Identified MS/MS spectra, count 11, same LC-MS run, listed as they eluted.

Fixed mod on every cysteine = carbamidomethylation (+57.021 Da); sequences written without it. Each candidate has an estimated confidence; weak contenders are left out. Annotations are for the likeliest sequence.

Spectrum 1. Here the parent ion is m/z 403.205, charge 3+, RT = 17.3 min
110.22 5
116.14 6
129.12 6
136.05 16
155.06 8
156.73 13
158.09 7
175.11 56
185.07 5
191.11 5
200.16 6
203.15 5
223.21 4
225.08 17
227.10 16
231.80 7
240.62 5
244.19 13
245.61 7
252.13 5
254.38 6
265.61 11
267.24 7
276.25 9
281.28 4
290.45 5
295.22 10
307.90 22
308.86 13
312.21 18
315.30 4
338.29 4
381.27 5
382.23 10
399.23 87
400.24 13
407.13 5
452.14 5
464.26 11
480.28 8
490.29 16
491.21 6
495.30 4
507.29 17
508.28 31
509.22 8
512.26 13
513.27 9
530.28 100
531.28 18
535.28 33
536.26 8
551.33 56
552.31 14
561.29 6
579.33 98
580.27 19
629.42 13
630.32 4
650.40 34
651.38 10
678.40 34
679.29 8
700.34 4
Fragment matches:
- imm H, 110.22
- imm Y, 136.05
- y2^2+, 156.73
- y1-17, 158.09
- y1, 175.11
- y3^2+, 200.16
- b2-17, 227.10
- b2, 244.19
- y2-17, 295.22
- y2, 312.21
- y5^2+, 315.30
- y3-18, 381.27
- y3-17, 382.23
- y3, 399.23
- y3 isotope, 400.24
- a4, 480.28
- b4-18, 490.29
- b4, 508.28
- b4 isotope, 509.22
- y4-18, 512.26
- y4, 530.28
- y4 isotope, 531.28
- b5, 579.33
- b5 isotope, 580.27
- y5, 629.42
- y5 isotope, 630.32
- b6, 678.40
- b6 isotope, 679.29
- y6, 700.34
Ranked matches:
* SRYTAVMSHR (confidence 0.99)
Theoretical neutral mass: 1206.5928 Da
Explained intensity: 63%
Protein: Enolase (eno, A0A147HUF2)
Observed mass: 1206.593 Da
Residues whose order the peaks leave open: S1-R2, Y3-T4

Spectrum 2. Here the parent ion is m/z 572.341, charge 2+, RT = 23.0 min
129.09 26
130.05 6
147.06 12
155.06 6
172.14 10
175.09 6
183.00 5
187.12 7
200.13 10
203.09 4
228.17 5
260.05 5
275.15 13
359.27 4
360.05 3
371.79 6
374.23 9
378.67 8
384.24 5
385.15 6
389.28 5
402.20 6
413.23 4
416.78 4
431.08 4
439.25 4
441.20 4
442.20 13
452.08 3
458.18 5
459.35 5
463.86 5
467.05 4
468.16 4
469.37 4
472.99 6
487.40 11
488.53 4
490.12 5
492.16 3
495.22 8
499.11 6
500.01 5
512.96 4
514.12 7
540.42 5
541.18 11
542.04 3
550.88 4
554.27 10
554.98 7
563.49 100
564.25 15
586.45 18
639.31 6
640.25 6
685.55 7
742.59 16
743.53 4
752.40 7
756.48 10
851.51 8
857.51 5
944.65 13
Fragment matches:
- y1-18, 129.09
- y1, 147.06
- a2, 172.14
- b2, 200.13
- y2, 275.15
- y7^2+, 371.79
- y3 or a4, 374.23
- b4-18, 384.24
- b4-17, 385.15
- b4, 402.20
- b5-18, 441.20
- b5-17, 442.20
- y4, 487.40
- y4 isotope, 488.53
- b6-17, 541.18
- b6-17 isotope, 542.04
- precursor-18^2+, 563.49
- y5, 586.45
- b7-18, 639.31
- b7-17, 640.25
- y6, 685.55
- y7, 742.59
- y7 isotope, 743.53
- b8-18, 752.40
- b9-18, 851.51
- y8, 857.51
- y9, 944.65
Ranked matches:
* QASDGVVIVKK (confidence 0.99)
Theoretical neutral mass: 1142.6659 Da
Explained intensity: 62%
Protein: Polyhydroxyalkanoate synthesis repressor PhaR (phaR, A0ABU5LLU1)
Observed mass: 1142.667 Da
Residues whose order the peaks leave open: Q1-A2, I8-V9

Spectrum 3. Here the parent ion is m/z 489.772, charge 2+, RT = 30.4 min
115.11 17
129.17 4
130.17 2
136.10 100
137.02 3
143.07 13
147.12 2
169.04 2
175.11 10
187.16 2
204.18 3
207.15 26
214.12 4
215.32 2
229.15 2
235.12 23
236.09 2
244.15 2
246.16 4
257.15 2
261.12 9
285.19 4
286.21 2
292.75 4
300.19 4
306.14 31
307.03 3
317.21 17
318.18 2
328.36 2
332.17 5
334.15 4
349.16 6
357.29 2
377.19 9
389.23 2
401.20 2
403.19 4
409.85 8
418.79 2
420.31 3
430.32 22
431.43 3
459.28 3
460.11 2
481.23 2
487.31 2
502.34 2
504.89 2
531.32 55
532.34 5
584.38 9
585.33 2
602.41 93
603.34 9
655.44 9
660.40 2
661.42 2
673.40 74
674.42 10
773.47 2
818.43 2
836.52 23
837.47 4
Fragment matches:
- a2, 115.11
- imm Y, 136.10
- b2, 143.07
- y1, 175.11
- y2, 246.16
- y3-17, 300.19
- b3, 306.14
- y3, 317.21
- a4, 349.16
- b4, 377.19
- y8-18^2+, 409.85
- y8^2+, 418.79
- y4, 430.32
- y4 isotope, 431.43
- y5, 531.32
- y5 isotope, 532.34
- y6-18, 584.38
- y6, 602.41
- y6 isotope, 603.34
- y7-18, 655.44
- y7, 673.40
- y7 isotope, 674.42
- y8-18, 818.43
- y8, 836.52
- y8 isotope, 837.47
Ranked matches:
* AAYAATIAAR (confidence 0.99)
Theoretical neutral mass: 977.5294 Da
Explained intensity: 78%
Protein: Uncharacterized protein (SB4_10560, A0A147IT27)
Observed mass: 977.529 Da
Residues whose order the peaks leave open: none

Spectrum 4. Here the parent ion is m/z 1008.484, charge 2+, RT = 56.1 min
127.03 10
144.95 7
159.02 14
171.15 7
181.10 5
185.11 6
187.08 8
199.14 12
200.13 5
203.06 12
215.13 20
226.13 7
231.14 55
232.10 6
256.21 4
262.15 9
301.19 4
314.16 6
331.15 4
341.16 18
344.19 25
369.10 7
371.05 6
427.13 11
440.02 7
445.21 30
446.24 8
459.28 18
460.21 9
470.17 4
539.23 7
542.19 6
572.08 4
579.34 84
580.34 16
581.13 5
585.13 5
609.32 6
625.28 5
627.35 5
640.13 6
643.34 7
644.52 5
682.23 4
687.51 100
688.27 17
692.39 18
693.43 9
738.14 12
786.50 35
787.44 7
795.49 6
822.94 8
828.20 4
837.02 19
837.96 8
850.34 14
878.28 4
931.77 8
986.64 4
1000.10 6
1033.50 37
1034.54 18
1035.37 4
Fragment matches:
- a2, 203.06
- b2, 231.14
- y2, 262.15
- b3, 344.19
- b4-18, 427.13
- b4, 445.21
- b4 isotope, 446.24
- b5, 542.19
- y5, 579.34
- y5 isotope, 580.34
- b6-18, 625.28
- b6, 643.34
- y13^2+, 687.51
- y6, 692.39
- y6 isotope, 693.43
- y14^2+, 738.14
- y15^2+, 786.50
- y16^2+, 837.02
- y9, 1033.50
- y9 isotope, 1034.54
Ranked matches:
* TEITPTPGGEPEDIPGYSR (confidence 0.99)
Theoretical neutral mass: 2014.9484 Da
Explained intensity: 61%
Protein: TonB-dependent receptor (N4G62_09630, A0ABU5LQV5)
Observed mass: 2014.953 Da
Residues whose order the peaks leave open: T1-E2, P7-E10, P11-D13, P15-Y17, S18-R19

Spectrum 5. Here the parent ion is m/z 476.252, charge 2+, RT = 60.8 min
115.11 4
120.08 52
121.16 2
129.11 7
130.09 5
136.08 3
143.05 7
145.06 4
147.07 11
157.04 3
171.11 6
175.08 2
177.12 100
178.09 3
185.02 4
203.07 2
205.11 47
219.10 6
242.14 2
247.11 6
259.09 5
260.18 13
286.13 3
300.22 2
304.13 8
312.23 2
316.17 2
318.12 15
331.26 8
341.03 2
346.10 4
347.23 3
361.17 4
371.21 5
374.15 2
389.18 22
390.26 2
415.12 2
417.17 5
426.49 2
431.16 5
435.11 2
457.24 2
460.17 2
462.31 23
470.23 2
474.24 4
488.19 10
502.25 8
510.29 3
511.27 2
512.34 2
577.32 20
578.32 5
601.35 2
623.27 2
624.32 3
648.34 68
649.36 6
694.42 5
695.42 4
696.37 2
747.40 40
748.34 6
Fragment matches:
- imm F, 120.08
- y1-18, 129.11
- y1, 147.07
- a2, 177.12
- b2, 205.11
- y2-18, 242.14
- y2, 260.18
- b3-18, 286.13
- b3, 304.13
- y3, 331.26
- y4, 462.31
- y5, 577.32
- y5 isotope, 578.32
- y6, 648.34
- y6 isotope, 649.36
- y7, 747.40
- y7 isotope, 748.34
Ranked matches:
* GFVADMALK (confidence 0.99)
Theoretical neutral mass: 950.4895 Da
Explained intensity: 69%
Observed mass: 950.489 Da
Residues whose order the peaks leave open: G1-F2

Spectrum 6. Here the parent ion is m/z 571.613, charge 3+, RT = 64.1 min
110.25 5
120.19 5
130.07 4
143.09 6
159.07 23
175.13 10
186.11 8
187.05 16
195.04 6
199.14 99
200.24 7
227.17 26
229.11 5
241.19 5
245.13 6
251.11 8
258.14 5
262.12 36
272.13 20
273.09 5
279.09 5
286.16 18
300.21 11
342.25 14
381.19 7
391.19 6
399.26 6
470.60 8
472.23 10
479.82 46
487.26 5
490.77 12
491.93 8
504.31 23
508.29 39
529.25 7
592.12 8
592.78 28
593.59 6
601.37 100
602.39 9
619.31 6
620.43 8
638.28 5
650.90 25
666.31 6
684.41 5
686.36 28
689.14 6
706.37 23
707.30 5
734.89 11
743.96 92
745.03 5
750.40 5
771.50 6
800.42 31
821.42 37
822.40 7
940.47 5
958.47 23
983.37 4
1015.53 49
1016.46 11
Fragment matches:
- imm H, 110.25
- imm W, 159.07
- y1, 175.13
- a2, 199.14
- b2, 227.17
- y2-17, 245.13
- y2, 262.12
- b3, 342.25
- y3, 391.19
- y8^2+, 479.82
- y4-17, 487.26
- y4, 504.31
- y9^2+, 508.29
- y10^2+, 601.37
- y5, 619.31
- y11^2+, 650.90
- y12^2+, 686.36
- y6, 706.37
- y6 isotope, 707.30
- y13-18^2+, 734.89
- y13^2+, 743.96
- y14^2+, 800.42
- y7, 821.42
- y7 isotope, 822.40
- y8-18, 940.47
- y8, 958.47
- y9, 1015.53
- y9 isotope, 1016.46
Ranked matches:
* LLDAVWGHDSDIESR (confidence 0.99)
Theoretical neutral mass: 1711.8166 Da
Explained intensity: 73%
Observed mass: 1711.817 Da
Residues whose order the peaks leave open: none

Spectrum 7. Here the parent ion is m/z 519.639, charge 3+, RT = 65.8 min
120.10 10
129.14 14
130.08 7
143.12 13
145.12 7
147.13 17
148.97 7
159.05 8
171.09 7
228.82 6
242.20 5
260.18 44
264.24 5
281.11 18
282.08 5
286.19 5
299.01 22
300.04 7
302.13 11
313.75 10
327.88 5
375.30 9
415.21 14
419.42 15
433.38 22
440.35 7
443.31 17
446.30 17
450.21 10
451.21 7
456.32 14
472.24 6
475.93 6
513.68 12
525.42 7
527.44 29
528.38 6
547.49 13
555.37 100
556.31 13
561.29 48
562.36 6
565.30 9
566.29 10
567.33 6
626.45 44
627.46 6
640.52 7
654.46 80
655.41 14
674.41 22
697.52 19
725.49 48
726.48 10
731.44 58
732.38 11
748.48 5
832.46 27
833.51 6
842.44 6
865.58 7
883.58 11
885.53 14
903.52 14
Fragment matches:
- y1-18, 129.14
- y1, 147.13
- b4^2+, 228.82
- y2, 260.18
- b6^2+, 327.88
- y3, 375.30
- b9-18^2+, 433.38
- y9-18^2+, 443.31
- y4, 446.30
- b4, 456.32
- precursor-18^3+, 513.68
- b11-18^2+, 547.49
- b5, 555.37
- y5, 561.29
- y5 isotope, 562.36
- a6, 626.45
- b13-18^2+, 640.52
- b6, 654.46
- b6 isotope, 655.41
- y6, 674.41
- b7, 725.49
- b7 isotope, 726.48
- y7, 731.44
- y7 isotope, 732.38
- y8, 832.46
- y8 isotope, 833.51
- b9-18, 865.58
- b9, 883.58
- y9-18, 885.53
- y9, 903.52
Ranked matches:
* IRVSVVATGIDADLK (confidence 0.99)
Theoretical neutral mass: 1555.8934 Da
Explained intensity: 69%
Observed mass: 1555.895 Da
Residues whose order the peaks leave open: I1-S4

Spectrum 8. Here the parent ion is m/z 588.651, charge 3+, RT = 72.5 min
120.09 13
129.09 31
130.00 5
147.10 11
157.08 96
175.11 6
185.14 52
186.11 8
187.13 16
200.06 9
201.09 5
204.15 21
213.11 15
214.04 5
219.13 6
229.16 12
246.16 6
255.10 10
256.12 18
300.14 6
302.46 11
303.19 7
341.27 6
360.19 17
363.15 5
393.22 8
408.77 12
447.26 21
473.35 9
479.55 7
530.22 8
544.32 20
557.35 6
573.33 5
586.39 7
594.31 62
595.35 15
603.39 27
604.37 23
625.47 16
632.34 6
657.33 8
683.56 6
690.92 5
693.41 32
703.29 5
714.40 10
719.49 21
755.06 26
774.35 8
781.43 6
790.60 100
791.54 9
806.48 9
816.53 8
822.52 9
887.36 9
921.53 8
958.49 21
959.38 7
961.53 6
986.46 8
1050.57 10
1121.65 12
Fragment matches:
- imm F, 120.09
- y1-18, 129.09
- y1, 147.10
- a2, 157.08
- b2, 185.14
- y2-17, 187.13
- y2, 204.15
- b3, 256.12
- y3, 303.19
- y4, 360.19
- y5, 447.26
- y6, 594.31
- y6 isotope, 595.35
- y12^2+, 625.47
- y13^2+, 690.92
- y7, 693.41
- b8, 714.40
- y14^2+, 719.49
- y15^2+, 755.06
- y16^2+, 790.60
- y8, 806.48
- y9, 921.53
- b10, 958.49
- b10 isotope, 959.38
- y10, 1050.57
- y11, 1121.65
Ranked matches:
* ALAAGMKAEDIVFSGVGK (confidence 0.99)
Theoretical neutral mass: 1762.9288 Da
Explained intensity: 66%
Protein: Diaminopimelate decarboxylase (lysA, A0A7Y7QV51)
Observed mass: 1762.931 Da
Residues whose order the peaks leave open: A1-L2

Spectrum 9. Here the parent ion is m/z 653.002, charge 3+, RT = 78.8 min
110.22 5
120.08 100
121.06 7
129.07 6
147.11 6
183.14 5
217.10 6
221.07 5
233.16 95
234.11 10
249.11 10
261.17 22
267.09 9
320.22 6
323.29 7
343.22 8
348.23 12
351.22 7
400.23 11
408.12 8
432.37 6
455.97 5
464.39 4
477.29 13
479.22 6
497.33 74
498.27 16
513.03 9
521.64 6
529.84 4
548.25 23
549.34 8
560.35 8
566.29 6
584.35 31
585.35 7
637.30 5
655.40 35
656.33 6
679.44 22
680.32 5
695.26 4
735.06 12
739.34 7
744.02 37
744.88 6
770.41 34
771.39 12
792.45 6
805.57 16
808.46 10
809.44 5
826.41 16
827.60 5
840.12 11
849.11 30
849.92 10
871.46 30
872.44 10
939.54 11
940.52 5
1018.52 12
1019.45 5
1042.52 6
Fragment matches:
- imm H, 110.22
- imm F, 120.08
- y1-18, 129.07
- y1, 147.11
- a2, 233.16
- y5^2+, 249.11
- b2, 261.17
- y3, 343.22
- y4, 400.23
- y5-18, 479.22
- y5, 497.33
- y5 isotope, 498.27
- y6, 584.35
- y7-18, 637.30
- y7, 655.40
- y7 isotope, 656.33
- y14-18^2+, 735.06
- y14^2+, 744.02
- y8, 770.41
- y8 isotope, 771.39
- b7, 808.46
- b7 isotope, 809.44
- y16-18^2+, 840.12
- y16^2+, 849.11
- y9, 871.46
- y9 isotope, 872.44
- b8, 939.54
- b8 isotope, 940.52
- y10, 1018.52
- y10 isotope, 1019.45
Ranked matches:
* LFPLHEAMFTDASPGPVK (confidence 0.99)
Theoretical neutral mass: 1955.9815 Da
Explained intensity: 70%
Protein: 4-hydroxy-tetrahydrodipicolinate synthase (dapA, A0ABU5LL65)
Observed mass: 1955.984 Da
Residues whose order the peaks leave open: L1-F2, P3-L4, H5-A7, P16-V17

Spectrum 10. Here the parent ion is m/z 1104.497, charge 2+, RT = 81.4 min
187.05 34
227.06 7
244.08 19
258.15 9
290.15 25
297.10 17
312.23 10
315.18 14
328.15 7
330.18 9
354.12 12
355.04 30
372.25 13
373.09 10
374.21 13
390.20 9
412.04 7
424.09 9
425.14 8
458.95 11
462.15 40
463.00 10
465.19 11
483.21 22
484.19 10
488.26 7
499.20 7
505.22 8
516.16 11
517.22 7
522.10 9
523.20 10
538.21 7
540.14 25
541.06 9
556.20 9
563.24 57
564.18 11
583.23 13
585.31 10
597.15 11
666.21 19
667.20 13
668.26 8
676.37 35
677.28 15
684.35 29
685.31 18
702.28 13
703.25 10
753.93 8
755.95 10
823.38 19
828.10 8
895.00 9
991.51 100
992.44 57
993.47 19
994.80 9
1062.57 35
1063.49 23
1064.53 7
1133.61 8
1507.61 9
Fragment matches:
- b2, 187.05
- b3-17, 227.06
- b3, 244.08
- y2, 290.15
- b4-18, 355.04
- b4, 373.09
- y4, 462.15
- y4 isotope, 463.00
- b5-18, 483.21
- b6-18, 540.14
- b6-18 isotope, 541.06
- y5, 563.24
- y5 isotope, 564.18
- b7-18, 597.15
- y6, 676.37
- y6 isotope, 677.28
- b8-18, 684.35
- b8, 702.28
- y14^2+, 753.93
- y7, 823.38
- y9, 991.51
- y9 isotope, 992.44
- y10, 1062.57
- y10 isotope, 1063.49
- y11, 1133.61
Ranked matches:
* EGGEQGGSPEFAAPAFLTGDRD (confidence 0.99)
Theoretical neutral mass: 2206.9767 Da
Explained intensity: 62%
Protein: Polyribonucleotide nucleotidyltransferase (pnp, A0A147J6L8)
Observed mass: 2206.979 Da
Residues whose order the peaks leave open: E1-G2, Q5-S8, P9-F11, P14-A15, G19-D20, R21-D22

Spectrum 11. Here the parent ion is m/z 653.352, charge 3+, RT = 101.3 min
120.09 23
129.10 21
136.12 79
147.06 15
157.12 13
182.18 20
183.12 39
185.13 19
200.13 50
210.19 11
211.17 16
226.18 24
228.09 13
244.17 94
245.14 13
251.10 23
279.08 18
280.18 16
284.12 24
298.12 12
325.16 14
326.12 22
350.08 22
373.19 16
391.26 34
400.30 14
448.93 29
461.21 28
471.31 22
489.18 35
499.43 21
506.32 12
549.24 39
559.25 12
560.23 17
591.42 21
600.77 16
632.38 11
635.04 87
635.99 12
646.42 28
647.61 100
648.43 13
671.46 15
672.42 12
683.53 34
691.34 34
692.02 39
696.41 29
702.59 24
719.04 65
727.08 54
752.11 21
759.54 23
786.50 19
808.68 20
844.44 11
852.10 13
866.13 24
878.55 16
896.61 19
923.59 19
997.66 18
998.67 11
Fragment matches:
- imm F, 120.09
- y1-18, 129.10
- imm Y, 136.12
- y1, 147.06
- a2, 200.13
- b2-18, 210.19
- b2-17, 211.17
- y2-18, 226.18
- b2, 228.09
- y2, 244.17
- b3-18, 325.16
- b3-17, 326.12
- y3-18, 373.19
- y3, 391.26
- y8^2+, 448.93
- b4-17, 489.18
- y9^2+, 499.43
- b4, 506.32
- y10^2+, 549.24
- b5-18, 559.25
- b5-17, 560.23
- b11-18^2+, 591.42
- b11^2+, 600.77
- y12^2+, 635.04
- y6, 646.42
- precursor-18^3+, 647.61
- b13-18^2+, 683.53
- y13^2+, 691.34
- b14-18^2+, 719.04
- y14^2+, 727.08
- y7, 759.54
- y15^2+, 808.68
- b8-18, 844.44
- y16^2+, 866.13
- y8-18, 878.55
- y8, 896.61
- y9, 997.66
- y9 isotope, 998.67
Ranked matches:
* QVDYAIGDVTHLAAIFPK (confidence 0.99)
Theoretical neutral mass: 1957.0309 Da
Explained intensity: 70%
Protein: Ribonuclease D (rnd, A0ABU5LL19)
Observed mass: 1957.034 Da
Residues whose order the peaks leave open: Q1-V2, G7-D8, A13-I15

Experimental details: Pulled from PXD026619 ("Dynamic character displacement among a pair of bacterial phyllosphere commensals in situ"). Species listed for the study: Rhizobium sp. Leaf68 and Sphingomonas sp. Leaf257. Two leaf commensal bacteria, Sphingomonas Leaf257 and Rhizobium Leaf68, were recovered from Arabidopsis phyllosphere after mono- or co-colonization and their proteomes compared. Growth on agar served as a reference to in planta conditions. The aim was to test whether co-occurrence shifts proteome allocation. Peptides were generated by digestion with trypsin. Spectra were recorded on Orbitrap Fusion using HCD fragmentation. MS2 resolution: low (0.5 m/z tolerance).